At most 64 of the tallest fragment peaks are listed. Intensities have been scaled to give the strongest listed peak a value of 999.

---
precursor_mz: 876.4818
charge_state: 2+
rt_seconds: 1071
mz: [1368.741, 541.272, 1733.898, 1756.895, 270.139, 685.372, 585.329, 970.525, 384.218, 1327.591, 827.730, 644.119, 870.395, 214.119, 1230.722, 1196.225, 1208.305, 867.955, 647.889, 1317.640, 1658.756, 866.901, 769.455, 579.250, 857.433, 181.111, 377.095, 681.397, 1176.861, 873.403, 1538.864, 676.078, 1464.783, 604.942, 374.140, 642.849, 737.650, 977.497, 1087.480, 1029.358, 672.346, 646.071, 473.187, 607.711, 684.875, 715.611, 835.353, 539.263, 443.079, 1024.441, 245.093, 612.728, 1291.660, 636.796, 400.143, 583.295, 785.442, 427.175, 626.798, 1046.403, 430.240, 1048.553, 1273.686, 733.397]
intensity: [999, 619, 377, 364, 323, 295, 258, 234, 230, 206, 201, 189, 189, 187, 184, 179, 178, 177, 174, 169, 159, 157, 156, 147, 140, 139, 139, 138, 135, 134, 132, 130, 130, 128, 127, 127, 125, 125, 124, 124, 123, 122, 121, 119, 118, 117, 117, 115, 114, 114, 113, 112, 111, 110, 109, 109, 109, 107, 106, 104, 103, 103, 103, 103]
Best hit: NVGIPTVTNASLPAELR
Estimated confidence: 0.90
PTMs: none
Molecular formula: C76H130N22O25
Calculated monoisotopic mass: 1750.9577 Da
Bond coverage: 7 of 16
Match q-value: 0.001
Observed mass: 1750.949 Da
Residues the ladder does not order: N1-V2, G3-I4, P5-V7, N9-A10, S11-L12, P13-E15, L16-R17
What each peak is:
ion	m/z
y_13	1368.741
y_5	585.329
y_9	970.525
b_4	384.218
b_2	214.119
b_7	681.397
y_15	1538.864
b_15	1464.783
y_13++	684.875
y_7	785.442

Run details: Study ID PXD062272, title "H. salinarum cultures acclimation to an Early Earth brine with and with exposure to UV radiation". The sample was sourced from Halobacterium salinarum NRC-1. Digestion enzyme: trypsin. Acquisition was done on maXis.